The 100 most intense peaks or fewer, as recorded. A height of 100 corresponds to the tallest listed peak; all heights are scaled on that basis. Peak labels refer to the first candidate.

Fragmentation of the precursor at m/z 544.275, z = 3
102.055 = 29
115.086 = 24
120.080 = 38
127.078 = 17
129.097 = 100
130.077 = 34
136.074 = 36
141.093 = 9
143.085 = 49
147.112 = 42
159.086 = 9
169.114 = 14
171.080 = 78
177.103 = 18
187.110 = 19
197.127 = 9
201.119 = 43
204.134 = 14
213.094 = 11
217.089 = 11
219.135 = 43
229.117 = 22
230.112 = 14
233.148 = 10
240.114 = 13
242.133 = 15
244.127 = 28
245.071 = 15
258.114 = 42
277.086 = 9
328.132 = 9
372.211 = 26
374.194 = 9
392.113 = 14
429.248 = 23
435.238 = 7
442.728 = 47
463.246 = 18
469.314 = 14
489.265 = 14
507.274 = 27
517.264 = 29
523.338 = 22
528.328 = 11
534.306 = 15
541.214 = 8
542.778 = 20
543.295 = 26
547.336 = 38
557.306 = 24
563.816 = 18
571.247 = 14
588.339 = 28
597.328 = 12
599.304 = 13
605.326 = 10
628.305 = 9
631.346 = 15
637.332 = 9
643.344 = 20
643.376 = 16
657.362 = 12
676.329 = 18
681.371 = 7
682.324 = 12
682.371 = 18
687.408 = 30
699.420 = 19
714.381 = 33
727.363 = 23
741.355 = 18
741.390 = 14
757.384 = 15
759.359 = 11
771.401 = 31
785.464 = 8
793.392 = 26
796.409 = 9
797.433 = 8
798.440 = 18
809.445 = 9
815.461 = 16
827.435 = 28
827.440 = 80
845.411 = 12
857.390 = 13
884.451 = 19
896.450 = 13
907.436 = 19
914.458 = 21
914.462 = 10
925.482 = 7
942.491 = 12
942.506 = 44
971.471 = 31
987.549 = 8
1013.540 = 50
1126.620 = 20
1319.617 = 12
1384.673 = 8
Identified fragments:
imm(E) 102.055
y1+ 147.112
a2+ 201.119
b2+ 229.117
y3-NH3+ 372.211
y8-NH3++ 463.246
y9++ 507.274
y10++ 563.816
y11++ 637.332
y6+ 699.420
y13++ 759.359
y8-NH3+ 925.482
y8+ 942.506
y9+ 1013.540
y10+ 1126.620
y12-H2O+ 1384.673
Hits: {"LDEM(+15.99)LADQGRPLEK": "99%"}
Modified residues: oxidation on M4 | Calculated monoisotopic mass: 1629.8032 Da | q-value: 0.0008 | Observed mass: 1629.803 Da | Residues whose order the peaks leave open: D7-Q8, G9-E13

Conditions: Digestion was done with trypsin.